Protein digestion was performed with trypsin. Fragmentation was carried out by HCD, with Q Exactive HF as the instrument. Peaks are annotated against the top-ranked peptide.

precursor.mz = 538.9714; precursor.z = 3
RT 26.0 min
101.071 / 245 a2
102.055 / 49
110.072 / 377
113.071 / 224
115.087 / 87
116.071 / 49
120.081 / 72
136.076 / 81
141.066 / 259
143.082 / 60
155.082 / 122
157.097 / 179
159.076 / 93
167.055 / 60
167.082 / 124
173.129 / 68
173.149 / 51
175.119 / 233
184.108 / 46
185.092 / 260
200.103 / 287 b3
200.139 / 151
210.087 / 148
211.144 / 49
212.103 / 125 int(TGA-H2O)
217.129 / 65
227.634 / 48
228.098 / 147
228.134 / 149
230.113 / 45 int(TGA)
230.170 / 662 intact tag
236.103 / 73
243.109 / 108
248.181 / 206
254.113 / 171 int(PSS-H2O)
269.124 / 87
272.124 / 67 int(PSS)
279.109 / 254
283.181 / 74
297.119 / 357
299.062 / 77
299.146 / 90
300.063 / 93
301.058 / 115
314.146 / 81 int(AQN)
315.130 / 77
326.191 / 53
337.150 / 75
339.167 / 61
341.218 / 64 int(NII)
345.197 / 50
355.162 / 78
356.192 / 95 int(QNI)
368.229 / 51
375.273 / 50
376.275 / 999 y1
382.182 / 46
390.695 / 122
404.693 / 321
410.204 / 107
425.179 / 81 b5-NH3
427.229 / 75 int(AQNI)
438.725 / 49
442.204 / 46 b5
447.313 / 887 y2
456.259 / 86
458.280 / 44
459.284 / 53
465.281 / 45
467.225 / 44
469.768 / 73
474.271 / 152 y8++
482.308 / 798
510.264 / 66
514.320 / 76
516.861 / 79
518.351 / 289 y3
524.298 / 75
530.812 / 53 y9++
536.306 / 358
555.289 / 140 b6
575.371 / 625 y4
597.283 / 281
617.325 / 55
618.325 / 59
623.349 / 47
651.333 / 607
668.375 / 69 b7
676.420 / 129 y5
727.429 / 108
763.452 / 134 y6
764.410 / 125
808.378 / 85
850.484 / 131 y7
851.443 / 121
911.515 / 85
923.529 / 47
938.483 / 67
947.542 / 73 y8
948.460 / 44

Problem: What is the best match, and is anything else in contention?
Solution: GAAQNIIPSSTGAAK(+229.16), near certain, 99%

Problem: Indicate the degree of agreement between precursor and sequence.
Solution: Theory gives m/z 538.9719; the error is then -1.0 ppm.

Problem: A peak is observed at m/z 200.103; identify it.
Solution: The signal at m/z 200.103 corresponds to b3, namely the first 3 residues (GAA), charge 1+.

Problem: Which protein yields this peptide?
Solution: Glyceraldehyde-3-phosphate dehydrogenase (D7RF64), residues 198 to 212.